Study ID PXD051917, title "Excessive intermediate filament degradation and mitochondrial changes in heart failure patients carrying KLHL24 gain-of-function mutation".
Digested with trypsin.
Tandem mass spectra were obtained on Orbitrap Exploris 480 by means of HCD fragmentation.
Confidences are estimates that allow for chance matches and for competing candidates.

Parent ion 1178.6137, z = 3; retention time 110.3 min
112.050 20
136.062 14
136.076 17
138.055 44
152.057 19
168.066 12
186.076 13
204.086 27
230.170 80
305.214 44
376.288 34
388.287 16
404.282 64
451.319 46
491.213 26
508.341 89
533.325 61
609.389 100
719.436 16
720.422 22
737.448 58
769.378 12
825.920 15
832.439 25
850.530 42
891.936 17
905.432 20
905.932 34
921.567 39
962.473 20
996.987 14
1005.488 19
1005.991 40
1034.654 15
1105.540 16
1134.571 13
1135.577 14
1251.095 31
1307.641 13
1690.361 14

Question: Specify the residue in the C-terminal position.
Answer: K = lysine.

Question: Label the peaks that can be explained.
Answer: 451.319 (y1 +K[+304.2071]) | 508.341 (y2 +G) | 609.389 (y3 +T) | 737.448 (y4 +Q) | 850.530 (y5 +L) | 921.567 (y6 +A) | 1034.654 (y7 +L) | 404.282 (b1 +[+304.2071]-V) | 533.325 (b2 +E) | 832.439 (b5 +PSD) | 905.432 (b12(2+)) | 1005.488 (b14(2+) +LS) | 719.436 (y4-H2O) | 720.422 (y4-NH3) | 1134.571 (b7-NH3) | 376.288 (a1) | 491.213 (internal PTYE) | 136.076 (immonium Y) | 305.214 (cleaved tag) | 905.932 (b12(2+) iso1) | 1005.991 (b14(2+) iso1) | 1135.577 (b7-NH3 iso1)

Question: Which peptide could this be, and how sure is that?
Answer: [+304.2071]-VEPSDRYPQC[+57.0215]LC[+57.0215]LSPTYELALQTGK[+304.2071]
Confidence: near certain